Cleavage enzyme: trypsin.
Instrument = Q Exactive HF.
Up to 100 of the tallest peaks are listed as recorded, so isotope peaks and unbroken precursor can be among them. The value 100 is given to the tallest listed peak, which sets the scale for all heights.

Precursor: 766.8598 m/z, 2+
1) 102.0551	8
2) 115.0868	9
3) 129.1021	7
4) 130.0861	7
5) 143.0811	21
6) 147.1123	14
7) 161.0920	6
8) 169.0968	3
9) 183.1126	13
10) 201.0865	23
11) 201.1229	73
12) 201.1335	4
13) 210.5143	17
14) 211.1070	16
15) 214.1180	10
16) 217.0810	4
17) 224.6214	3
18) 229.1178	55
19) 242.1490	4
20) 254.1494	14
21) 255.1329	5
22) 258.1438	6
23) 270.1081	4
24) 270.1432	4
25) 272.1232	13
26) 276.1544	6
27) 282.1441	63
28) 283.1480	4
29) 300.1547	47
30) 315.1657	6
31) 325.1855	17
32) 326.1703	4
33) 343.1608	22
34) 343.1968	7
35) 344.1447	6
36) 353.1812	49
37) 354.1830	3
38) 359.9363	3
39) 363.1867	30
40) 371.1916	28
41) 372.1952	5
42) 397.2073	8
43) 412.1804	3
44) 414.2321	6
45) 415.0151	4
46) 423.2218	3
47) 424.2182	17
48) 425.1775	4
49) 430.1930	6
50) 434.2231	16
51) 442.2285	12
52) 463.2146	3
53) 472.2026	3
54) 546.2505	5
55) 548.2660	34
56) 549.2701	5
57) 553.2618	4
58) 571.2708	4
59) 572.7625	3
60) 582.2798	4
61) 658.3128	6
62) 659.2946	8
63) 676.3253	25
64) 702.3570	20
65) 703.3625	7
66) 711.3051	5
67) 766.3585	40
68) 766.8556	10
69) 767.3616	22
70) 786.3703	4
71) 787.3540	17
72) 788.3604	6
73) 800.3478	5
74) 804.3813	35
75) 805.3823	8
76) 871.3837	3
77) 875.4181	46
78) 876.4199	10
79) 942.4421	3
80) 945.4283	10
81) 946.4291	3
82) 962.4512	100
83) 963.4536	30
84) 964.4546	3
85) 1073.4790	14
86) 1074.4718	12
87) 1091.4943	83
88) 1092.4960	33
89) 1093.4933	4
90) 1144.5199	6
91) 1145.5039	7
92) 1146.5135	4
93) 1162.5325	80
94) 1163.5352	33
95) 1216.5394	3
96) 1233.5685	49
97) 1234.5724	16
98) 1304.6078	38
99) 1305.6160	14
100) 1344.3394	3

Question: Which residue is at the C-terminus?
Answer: Lysine, K.

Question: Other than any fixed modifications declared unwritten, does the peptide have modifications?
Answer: Modifications to report: none.

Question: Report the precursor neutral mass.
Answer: With 1.00728 as the proton mass, (m/z − 1.00728) × 2 = 1531.705 Da.

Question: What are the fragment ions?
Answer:
- 147.1123: y1 +K
- 276.1544: y2 +E
- 363.1867: y3 +S
- 434.2231: y4 +A
- 548.2660: y5 +N
- 676.3253: y6 +Q
- 804.3813: y7 +Q
- 875.4181: y8 +A
- 962.4512: y9 +S
- 1091.4943: y10 +E
- 546.2505: y10(2+)
- 1162.5325: y11 +A
- 1233.5685: y12 +A
- 1304.6078: y13 +A
- 229.1178: b2 +EV
- 300.1547: b3 +A
- 371.1916: b4 +A
- 442.2285: b5 +A
- 571.2708: b6 +E
- 129.1021: y1-H2O
- 130.0861: y1-NH3
- 258.1438: y2-H2O
- 659.2946: y6-NH3
- 786.3703: y7-H2O
- 787.3540: y7-NH3
- 945.4283: y9-NH3
- 1073.4790: y10-H2O
- 1144.5199: y11-H2O
- 1145.5039: y11-NH3
- 572.7625: y11-H2O(2+)
- 1216.5394: y12-NH3
- 211.1070: b2-H2O
- 282.1441: b3-H2O
- 353.1812: b4-H2O
- 424.2182: b5-H2O
- 553.2618: b6-H2O
- 102.0551: a1
- 201.1229: a2
- 343.1968: a4
- 414.2321: a5
- 766.8556: precursor(2+)
- 115.0868: int AA-CO
- 143.0811: int AA
- 201.0865: int AE
- 214.1180: int AAA
- 217.0810: int ES
- 242.1490: int VAA
- 272.1232: int AAE
- 343.1608: int AAAE
- 283.1480: b3-H2O iso1
- 354.1830: b4-H2O iso1
- 372.1952: b4 iso1
- 549.2701: y5 iso1
- 788.3604: y7-NH3 iso1
- 805.3823: y7 iso1
- 876.4199: y8 iso1
- 946.4291: y9-NH3 iso1
- 963.4536: y9 iso1
- 964.4546: y9 iso2
- 1092.4960: y10 iso1
- 1093.4933: y10 iso2
- 1146.5135: y11-NH3 iso1
- 1163.5352: y11 iso1
- 1234.5724: y12 iso1
- 1305.6160: y13 iso1

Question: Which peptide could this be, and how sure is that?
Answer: EVAAAESAQQNASEK
Match confidence: secure

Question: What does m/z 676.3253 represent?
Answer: m/z 676.3253: y6, the last 6 residues (QNASEK), charge 1+.

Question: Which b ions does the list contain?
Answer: b2, b3, b4, b5 and b6.

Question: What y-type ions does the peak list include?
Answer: y1, y2, y3, y4, y5, y6, y7, y8, y9, y10, y11, y12 and y13.

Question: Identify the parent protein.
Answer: Sorting nexin (LOC116301225, A0A6P8IHR3, Actinia tenebrosa), residues 333 to 347.